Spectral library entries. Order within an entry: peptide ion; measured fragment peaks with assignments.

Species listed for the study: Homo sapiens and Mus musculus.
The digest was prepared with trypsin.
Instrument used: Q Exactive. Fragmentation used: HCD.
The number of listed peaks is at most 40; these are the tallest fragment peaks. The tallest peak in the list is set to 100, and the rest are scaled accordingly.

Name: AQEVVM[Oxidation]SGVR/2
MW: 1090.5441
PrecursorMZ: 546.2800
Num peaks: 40
101.071 17 imm(Q)
104.053 53 imm(M)
110.071 23
129.102 14
140.071 16
147.113 13
149.074 12
175.119 62 y1
183.077 33 b2-NH3
185.092 18
195.076 11
200.103 56 b2
203.103 17
213.087 32
231.098 18
244.166 33
260.106 18
266.161 12
284.172 20
290.146 10
326.116 15
329.146 23 b3
344.126 17
357.680 17
385.257 11
400.162 25
404.189 29
418.241 10 y4
517.273 31
565.277 14 y5
600.347 17 y6-CH4SO
604.305 100
664.345 23 y6
699.416 14 y7-CH4SO
715.337 36
732.364 50
763.414 15 y7
828.466 33
863.405 35
892.456 31 y8
Conf.: very strong

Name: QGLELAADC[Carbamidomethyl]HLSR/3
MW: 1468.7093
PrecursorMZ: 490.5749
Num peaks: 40
102.055 47 imm(E)
110.071 95 imm(H)
129.103 80
130.086 31
133.043 67 imm(C(cam))
136.076 46
143.118 34
147.113 60
157.134 40
168.077 31 b2-H2O
175.119 87 y1
197.129 37
212.103 77
215.139 72 internal LE-CO
229.156 35
243.134 55 internal LE
254.150 49
256.651 48 y4++
262.151 71 y2
282.145 42 b3-NH3
303.214 99
325.187 64
336.666 98 y5++
375.235 100 y3
394.180 52 y6++
401.726 72
410.205 35 b4-H2O
411.185 34 b4-NH3
429.698 88 y7++
465.216 100 y8++
484.576 68 p-H2O+++
505.273 34
512.293 68 y4
521.756 36 y9++
577.273 38 y10-H2O++
672.328 58 y5
787.350 60 y6
802.443 75
858.392 56 y7
929.429 44 y8
Conf.: strong